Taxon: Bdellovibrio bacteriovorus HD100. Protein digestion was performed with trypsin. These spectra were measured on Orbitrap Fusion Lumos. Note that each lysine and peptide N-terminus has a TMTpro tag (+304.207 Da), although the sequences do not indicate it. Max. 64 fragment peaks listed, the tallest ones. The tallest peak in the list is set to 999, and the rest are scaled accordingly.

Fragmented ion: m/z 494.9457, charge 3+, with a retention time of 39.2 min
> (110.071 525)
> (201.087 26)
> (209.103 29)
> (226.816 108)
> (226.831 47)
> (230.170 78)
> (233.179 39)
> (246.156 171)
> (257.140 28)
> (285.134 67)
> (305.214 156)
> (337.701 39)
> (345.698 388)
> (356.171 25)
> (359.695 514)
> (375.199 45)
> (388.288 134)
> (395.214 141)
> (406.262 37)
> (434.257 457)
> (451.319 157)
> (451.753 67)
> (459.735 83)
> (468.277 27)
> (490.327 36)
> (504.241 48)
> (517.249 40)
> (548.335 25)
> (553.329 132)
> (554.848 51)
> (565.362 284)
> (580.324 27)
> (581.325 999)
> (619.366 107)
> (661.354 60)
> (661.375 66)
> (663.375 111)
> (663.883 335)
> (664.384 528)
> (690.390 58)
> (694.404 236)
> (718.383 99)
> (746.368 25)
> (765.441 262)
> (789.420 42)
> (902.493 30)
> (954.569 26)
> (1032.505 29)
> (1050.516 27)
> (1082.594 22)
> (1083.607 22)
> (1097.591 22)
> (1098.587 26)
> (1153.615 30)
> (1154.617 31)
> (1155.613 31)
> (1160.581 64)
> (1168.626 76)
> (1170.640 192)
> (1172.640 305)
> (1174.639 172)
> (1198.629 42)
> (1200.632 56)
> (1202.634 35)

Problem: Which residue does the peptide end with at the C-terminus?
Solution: K, lysine.

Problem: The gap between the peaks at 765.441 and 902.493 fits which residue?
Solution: With a residue mass of 137.059, histidine (H) matches the gap of 137.052.

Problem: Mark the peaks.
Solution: y1 at 451.319, y2 at 565.362, y3 at 694.404, y4 at 765.441, y5 at 902.493, y5++ at 451.753, b1 at 434.257, b2 at 581.325, b3 at 718.383, b3++ at 359.695, b4 at 789.420, b4++ at 395.214, b5++ at 459.735, b6 at 1032.505, y2-NH3 at 548.335, a1 at 406.262, a2 at 553.329, a3 at 690.390, internal-AE at 201.087, internal-HA at 209.103, internal-FH-CO at 257.140, internal-FH at 285.134, internal-FHA at 356.171, imm H at 110.071, tag ion at 305.214

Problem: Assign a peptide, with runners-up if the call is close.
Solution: EFHAENK
Probability: 0.99
Could also be: n/a

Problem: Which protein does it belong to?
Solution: CTP synthase (pyrG, Q6MPP0), residues 404 to 410.

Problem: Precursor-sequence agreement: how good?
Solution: Against the calculated m/z of 494.9447, the error is +2.0 ppm.

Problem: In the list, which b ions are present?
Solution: b1, b2, b3, b4, b5 and b6.

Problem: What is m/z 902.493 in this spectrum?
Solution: It is y5 at m/z 902.493: the last 5 residues (HAENK), charge 1+.